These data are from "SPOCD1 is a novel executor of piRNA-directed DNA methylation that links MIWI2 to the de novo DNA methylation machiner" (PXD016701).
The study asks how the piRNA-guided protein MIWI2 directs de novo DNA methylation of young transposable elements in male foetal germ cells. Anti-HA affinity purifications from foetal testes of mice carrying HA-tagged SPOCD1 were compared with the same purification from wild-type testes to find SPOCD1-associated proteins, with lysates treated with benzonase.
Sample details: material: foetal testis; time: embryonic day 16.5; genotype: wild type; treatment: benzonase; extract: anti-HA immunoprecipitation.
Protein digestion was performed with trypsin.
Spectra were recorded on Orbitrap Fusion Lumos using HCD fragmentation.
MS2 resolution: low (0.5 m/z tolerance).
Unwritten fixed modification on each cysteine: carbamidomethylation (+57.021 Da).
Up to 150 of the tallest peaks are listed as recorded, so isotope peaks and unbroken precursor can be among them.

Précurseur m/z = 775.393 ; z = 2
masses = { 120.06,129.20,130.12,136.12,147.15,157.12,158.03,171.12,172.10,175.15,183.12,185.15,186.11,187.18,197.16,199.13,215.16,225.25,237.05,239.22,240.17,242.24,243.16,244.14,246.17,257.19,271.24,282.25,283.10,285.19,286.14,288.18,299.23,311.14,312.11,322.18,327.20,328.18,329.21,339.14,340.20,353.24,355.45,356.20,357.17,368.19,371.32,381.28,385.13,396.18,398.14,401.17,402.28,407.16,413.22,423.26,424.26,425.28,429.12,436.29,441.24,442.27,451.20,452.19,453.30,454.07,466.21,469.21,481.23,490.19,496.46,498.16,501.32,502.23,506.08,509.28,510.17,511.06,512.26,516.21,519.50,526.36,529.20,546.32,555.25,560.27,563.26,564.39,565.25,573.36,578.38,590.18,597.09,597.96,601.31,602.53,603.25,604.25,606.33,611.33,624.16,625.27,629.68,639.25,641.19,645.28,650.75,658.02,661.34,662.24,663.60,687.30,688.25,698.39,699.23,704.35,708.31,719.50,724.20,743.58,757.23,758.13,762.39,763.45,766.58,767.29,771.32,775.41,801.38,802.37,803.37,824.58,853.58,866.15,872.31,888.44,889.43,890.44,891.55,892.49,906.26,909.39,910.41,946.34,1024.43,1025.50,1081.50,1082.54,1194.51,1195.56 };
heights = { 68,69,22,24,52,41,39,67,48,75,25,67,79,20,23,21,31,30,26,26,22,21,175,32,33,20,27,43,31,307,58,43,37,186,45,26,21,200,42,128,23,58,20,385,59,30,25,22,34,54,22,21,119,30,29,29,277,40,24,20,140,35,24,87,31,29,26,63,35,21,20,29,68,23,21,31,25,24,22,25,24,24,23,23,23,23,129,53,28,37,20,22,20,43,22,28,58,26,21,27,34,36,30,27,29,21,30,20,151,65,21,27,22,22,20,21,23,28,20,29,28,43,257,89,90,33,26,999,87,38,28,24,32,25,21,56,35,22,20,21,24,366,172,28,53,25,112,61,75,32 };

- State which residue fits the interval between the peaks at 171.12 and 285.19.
  The residue mass of asparagine (N) is 114.04, which matches the gap of 114.07.

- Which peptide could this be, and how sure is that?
  LGNALGDFTCVNIR (0.99)

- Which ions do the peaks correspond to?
  b4 356.20
y7 909.39
b3 285.19
y6 762.39
a4 328.18
y7 isotope 910.41
y5 661.34
a5 441.24
b4-NH3 339.14
y3 402.28
y9 1081.50
precursor-H2O++ 766.58
y6 isotope 763.45
b5-NH3 452.19
y1 175.15
y10 1194.51
imm. F 120.06
y4 501.32
b2 171.12
y5 isotope 662.24
b5 469.21
y9 isotope 1082.54
b4 isotope 357.17
y8 1024.43
y2 288.18
y10++ 597.96
y1-H2O 157.12
y10 isotope 1195.56
b6-NH3 509.28
b5-NH3 isotope 453.30
b8-NH3 771.32
y8 isotope 1025.50
b5-H2O 451.20
b6 526.36
y4 isotope 502.23
a3 257.19